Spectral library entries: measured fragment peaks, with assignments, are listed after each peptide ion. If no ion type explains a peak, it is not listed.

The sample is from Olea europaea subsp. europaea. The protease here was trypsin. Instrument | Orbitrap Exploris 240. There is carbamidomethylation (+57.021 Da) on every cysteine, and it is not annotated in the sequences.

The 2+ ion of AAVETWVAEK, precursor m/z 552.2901
129.102  118 y_1-18; 130.086  132 y_1-17; 143.081  810 b_2
143.118  320 internal AV-28; 147.113  272 y_1; 159.091  587 immonium W
171.113  158 internal AV; 201.124  271 internal VE-28; 229.119  311 internal VE
242.151  419 b_3; 288.133  223 internal TW; 347.192  545 y_3
387.203  187 internal TWV; 417.177  177 internal ETW; 446.260  374 y_4
632.342  297 y_5; 733.383  802 y_6; 757.391  162 b_7
844.426  288 y_7-18; 862.430  999 y_7; 961.497  309 y_8
Confidence: 0.99

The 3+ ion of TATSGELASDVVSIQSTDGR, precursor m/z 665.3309
145.098  248 a_2; 173.092  268 b_2; 173.128  489 internal SI-28
175.119  183 y_1; 201.124  129 internal SI; 217.082  108 internal TD
232.141  505 y_2; 242.150  117 internal IQ; 302.138  106 internal SDV
448.213  125 y_4; 535.245  511 y_5; 547.243  137 b_6
642.303  124 b_7-18; 645.293  107 y_6-18; 646.280  248 y_6-17
663.307  790 y_6; 731.359  121 b_8; 776.382  234 y_7
863.420  999 y_8; 933.418  366 b_10; 962.488  262 y_9
Confidence: 0.99

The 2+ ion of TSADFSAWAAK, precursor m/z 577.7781
120.081  875 immonium F; 129.102  209 y_1-18; 131.082  180 internal SA-28
143.082  285 internal AA; 147.113  334 y_1; 159.077  243 internal SA
159.092  275 immonium W; 161.091  999 a_2; 171.076  678 b_2-18
189.087  596 b_2; 218.149  226 y_2; 235.109  130 internal FS
242.113  251 b_3-18; 289.187  300 y_3; 375.151  174 b_4
475.267  238 y_4; 633.329  234 y_6; 780.404  259 y_7
895.439  210 y_8; 966.474  250 y_9; 967.471  288 y_9 iso1
Confidence: 0.99

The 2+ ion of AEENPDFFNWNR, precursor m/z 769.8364
120.081  590 immonium F; 173.092  530 a_2; 175.120  259 y_1
201.087  654 b_2; 213.085  206 internal PD; 589.283  234 y_4
736.350  403 y_5; 883.417  532 y_6; 1095.491  999 y_8
Confidence: 0.99